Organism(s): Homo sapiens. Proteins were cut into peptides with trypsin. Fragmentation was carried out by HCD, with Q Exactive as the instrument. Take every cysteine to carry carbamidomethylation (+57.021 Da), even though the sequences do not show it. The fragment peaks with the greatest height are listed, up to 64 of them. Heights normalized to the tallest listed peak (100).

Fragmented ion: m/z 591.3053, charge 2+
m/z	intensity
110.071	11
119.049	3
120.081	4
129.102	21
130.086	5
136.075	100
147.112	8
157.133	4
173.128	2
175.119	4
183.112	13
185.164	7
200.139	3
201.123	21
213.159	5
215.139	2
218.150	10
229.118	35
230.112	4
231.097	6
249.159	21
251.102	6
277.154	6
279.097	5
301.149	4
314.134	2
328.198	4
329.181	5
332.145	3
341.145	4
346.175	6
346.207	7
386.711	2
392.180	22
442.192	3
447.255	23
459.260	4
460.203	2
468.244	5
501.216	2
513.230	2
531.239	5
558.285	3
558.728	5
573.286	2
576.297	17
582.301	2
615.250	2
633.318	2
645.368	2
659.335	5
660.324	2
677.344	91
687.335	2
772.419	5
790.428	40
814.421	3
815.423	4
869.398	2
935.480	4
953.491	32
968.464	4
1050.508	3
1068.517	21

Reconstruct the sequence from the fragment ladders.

Precursor at m/z 591.3053 and 2+, hence neutral mass 1180.596 Da.

y ladder as read from the C-terminus, with water plus a proton (19.018) as the base:
y1 147.112: +128.094 = K
y2 218.150: +71.038 = A
y3 346.207: +128.057 = Q
y4 447.255: +101.048 = T
y5 576.297: +129.042 = E
y6 677.344: +101.047 = T
y7 790.428: +113.084 = L/I
y8 953.491: +163.063 = Y
y9 1068.517: +115.026 = D
How far from the last y ion to MH+? 113.09 = L/I

Reading the b ions from the N-terminus, with a proton (1.007) as the start:
b2 229.118: +228.111 = a gap consistent with D + L/I, or E + V, or M + P
b3 392.180: +163.062 = Y

Calculated mass 1180.598 Da; matched peptide LDYLTETQAK. Note that the steps do not separate L from I.

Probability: 99%
Ion assignments: 147.112 (y1), 218.150 (y2), 346.207 (y3), 447.255 (y4), 576.297 (y5), 677.344 (y6), 790.428 (y7), 953.491 (y8), 1068.517 (y9), 229.118 (b2), 392.180 (b3), 129.102 (y1-H2O), 130.086 (y1-NH3), 200.139 (y2-H2O), 328.198 (y3-H2O), 329.181 (y3-NH3), 558.285 (y5-H2O), 659.335 (y6-H2O), 660.324 (y6-NH3), 772.419 (y7-H2O), 386.711 (y7-H2O++), 935.480 (y8-H2O), 468.244 (y8-H2O++), 1050.508 (y9-H2O), 201.123 (a2), 582.301 (precursor-H2O++), 215.139 (LT internal), 230.112 (TQ internal), 231.097 (TE internal), 249.159 (YL-CO internal), 251.102 (DY-CO internal), 277.154 (YL internal), 279.097 (DY internal), 301.149 (TQA internal), 314.134 (TET-H2O internal), 332.145 (TET internal), 460.203 (TETQ internal), 136.075 (imm. Y)